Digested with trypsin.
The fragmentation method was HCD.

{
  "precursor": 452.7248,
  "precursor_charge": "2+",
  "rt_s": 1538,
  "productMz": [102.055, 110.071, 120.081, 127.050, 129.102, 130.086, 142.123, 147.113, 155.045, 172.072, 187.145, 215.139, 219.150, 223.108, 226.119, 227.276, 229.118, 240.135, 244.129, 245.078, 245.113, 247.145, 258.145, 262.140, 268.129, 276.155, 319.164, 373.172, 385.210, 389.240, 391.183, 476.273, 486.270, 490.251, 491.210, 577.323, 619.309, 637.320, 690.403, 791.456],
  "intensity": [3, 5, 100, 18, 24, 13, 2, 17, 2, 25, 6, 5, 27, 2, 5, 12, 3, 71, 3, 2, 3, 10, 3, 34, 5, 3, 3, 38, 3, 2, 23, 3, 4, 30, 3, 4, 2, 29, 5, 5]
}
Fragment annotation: 147.113 -> y1 +K | 262.140 -> y2 +D | 391.183 -> y3 +E | 490.251 -> y4 +V | 637.320 -> y5 +F | 319.164 -> y5(2+) | 155.045 -> b2 +D[-18.0106]G | 268.129 -> b3 +I | 129.102 -> y1-H2O | 130.086 -> y1-NH3 | 244.129 -> y2-H2O | 245.113 -> y2-NH3 | 373.172 -> y3-H2O | 619.309 -> y5-H2O | 127.050 -> a2 | 240.135 -> a3 | 219.150 -> internal-FV-CO | 229.118 -> internal-VE | 245.078 -> internal-ED | 247.145 -> internal-FV | 102.055 -> immonium E | 120.081 -> immonium F
ID: D[-18.0106]GIFVEDK, 85%
Modified residues: dehydration on D1; Chemical formula: C41H61N9O14; Calculated mass: 903.4338 Da; Matched intensity: 82%; Backbone bonds with an ion: 6 of 7; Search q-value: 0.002; Order not shown by the fragments: D1-G2